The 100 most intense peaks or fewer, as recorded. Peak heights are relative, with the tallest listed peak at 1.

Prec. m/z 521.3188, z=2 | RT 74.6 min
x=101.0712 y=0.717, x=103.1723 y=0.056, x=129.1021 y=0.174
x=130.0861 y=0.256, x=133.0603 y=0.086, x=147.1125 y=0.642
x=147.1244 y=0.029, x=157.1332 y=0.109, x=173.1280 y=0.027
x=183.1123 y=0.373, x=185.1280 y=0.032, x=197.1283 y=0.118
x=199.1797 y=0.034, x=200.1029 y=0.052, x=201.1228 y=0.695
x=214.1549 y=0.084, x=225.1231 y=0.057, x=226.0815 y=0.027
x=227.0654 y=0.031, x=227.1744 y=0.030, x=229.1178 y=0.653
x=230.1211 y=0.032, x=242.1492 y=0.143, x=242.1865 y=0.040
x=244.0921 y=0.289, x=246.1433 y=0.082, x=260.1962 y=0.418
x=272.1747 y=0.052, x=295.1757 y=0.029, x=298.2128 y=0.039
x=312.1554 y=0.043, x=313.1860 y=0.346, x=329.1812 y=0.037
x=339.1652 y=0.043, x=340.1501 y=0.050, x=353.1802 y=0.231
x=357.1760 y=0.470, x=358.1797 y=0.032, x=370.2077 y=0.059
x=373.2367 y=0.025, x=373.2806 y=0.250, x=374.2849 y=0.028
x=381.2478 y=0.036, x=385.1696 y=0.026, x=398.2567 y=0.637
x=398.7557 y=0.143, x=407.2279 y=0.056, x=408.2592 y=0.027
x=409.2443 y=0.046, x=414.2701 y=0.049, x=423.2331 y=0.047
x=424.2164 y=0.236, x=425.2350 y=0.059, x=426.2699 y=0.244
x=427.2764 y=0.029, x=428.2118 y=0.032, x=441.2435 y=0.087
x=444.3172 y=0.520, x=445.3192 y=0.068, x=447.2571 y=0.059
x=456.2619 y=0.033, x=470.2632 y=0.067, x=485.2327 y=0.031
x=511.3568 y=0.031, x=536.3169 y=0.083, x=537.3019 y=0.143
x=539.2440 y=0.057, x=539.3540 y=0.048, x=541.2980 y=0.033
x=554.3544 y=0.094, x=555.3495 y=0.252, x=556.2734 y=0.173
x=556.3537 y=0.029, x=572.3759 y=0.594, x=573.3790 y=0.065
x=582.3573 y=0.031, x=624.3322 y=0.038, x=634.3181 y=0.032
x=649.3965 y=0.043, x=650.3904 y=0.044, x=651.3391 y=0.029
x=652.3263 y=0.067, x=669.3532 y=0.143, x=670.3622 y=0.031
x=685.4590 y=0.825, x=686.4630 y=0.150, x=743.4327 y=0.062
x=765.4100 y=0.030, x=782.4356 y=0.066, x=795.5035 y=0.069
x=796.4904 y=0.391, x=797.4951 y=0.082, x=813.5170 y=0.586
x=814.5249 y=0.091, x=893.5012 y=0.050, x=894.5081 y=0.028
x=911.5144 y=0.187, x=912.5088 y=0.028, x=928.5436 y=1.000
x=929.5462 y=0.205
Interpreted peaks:
147.11 y1 +K
260.20 y2 +I
373.28 y3 +L
444.32 y4 +A
572.38 y5 +Q
685.46 y6 +L
813.52 y7 +Q
928.54 y8 +D
229.12 b2 +LD
357.18 b3 +Q
470.26 b4 +L
669.35 b6 +QA
782.44 b7 +L
129.10 y1-H2O
130.09 y1-NH3
242.19 y2-H2O
555.35 y5-NH3
796.49 y7-NH3
911.51 y8-NH3
456.26 y8-NH3 2+
339.17 b3-H2O
340.15 b3-NH3
651.34 b6-H2O
652.33 b6-NH3
765.41 b7-NH3
201.12 a2
329.18 a3
157.13 internal AL-CO
185.13 internal AL
199.18 internal LI-CO
200.10 internal QA
214.15 internal QL-CO
227.17 internal LI
242.15 internal QL
244.09 internal DQ
298.21 internal ALI
313.19 internal LQA
370.21 internal QLQ
426.27 internal LQAL
441.24 internal QLQA
485.23 internal DQLQ
101.07 Q immonium
230.12 b2 isotope
358.18 b3 isotope
374.28 y3 isotope
427.28 internal LQAL isotope
445.32 y4 isotope
556.35 y5-NH3 isotope
573.38 y5 isotope
670.36 b6 isotope
686.46 y6 isotope
797.50 y7-NH3 isotope
814.52 y7 isotope
929.55 y8 isotope
Sequences that fit:
* LDQLQALIK, probability 99%
Modifications: none
Elemental formula: C47H84N12O14
Precursor mass error: +0.0 ppm
Bonds covered: 8 of 8
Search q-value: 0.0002
Measured neutral mass: 1040.623 Da

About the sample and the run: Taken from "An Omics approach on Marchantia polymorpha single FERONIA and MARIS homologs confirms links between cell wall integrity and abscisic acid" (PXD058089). Derived from Marchantia polymorpha. Sample details: run type: fraction series; material: thallus with rhizoids; pooled conditions: Tak-1, Tak-2, Mpfer-1, Mpmri-1; extract: strong cation exchange fractionation; fraction: SCX fraction 5. The digestion used trypsin. The peptide ions were fragmented by HCD; the mass spectrometer was Q Exactive Plus.